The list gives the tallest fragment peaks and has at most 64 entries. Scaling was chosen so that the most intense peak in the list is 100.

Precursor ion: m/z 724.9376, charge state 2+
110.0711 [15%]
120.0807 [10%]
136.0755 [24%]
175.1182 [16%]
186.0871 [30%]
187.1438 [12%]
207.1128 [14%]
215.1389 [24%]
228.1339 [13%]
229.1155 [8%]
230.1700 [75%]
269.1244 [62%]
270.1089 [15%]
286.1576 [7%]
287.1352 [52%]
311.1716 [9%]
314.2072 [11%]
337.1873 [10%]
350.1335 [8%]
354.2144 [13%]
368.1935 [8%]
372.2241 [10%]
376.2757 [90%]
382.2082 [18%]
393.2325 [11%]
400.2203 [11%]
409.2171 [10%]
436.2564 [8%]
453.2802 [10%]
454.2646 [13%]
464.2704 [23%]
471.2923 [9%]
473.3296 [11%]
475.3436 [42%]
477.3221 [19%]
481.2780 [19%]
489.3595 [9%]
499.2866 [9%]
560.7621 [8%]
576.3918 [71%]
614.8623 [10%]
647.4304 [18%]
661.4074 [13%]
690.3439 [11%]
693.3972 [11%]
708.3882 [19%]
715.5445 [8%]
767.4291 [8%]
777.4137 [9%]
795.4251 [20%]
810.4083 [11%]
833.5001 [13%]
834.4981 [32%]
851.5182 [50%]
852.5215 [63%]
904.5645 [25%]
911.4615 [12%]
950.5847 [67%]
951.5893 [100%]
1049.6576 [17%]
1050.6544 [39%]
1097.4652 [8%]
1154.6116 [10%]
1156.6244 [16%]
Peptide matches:
1. GQTLVVQFTVK[TMT6plex]: 0.99
PTMs: a TMT 6/10/11-plex tag on K11
Backbone bonds with an ion: 8 of 10
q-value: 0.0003
Source protein: Calreticulin (CALR, A0ABI8ARZ6)
Protein's organism: Felis catus
Neutral mass: 1447.861 Da
Fragment assignments:
mz,ion
376.2757,y(1)
230.1700,cleaved tag
576.3918,y(3)
950.5847,y(6)
269.1244,b(3)-18
287.1352,b(3)
851.5182,y(5)
475.3436,y(2)
834.4981,y(5)-17
186.0871,b(2)
215.1389,internal TL
481.2780,b(5)-18
382.2082,b(4)-18
1049.6576,y(7)
270.1089,b(3)-17
833.5001,y(5)-18
228.1339,internal VQ
187.1438,internal TL-28
314.2072,internal TLV
400.2203,b(4)
120.0807,immonium F
372.2241,a(4)
471.2923,a(5)
499.2866,b(5)

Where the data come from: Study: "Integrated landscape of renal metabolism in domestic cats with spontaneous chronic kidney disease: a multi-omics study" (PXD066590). The sample analysed here came from Felis catus. Sample conditions: material: kidney medulla. enzyme=trypsin. The instrument in this experiment was Orbitrap Fusion Lumos.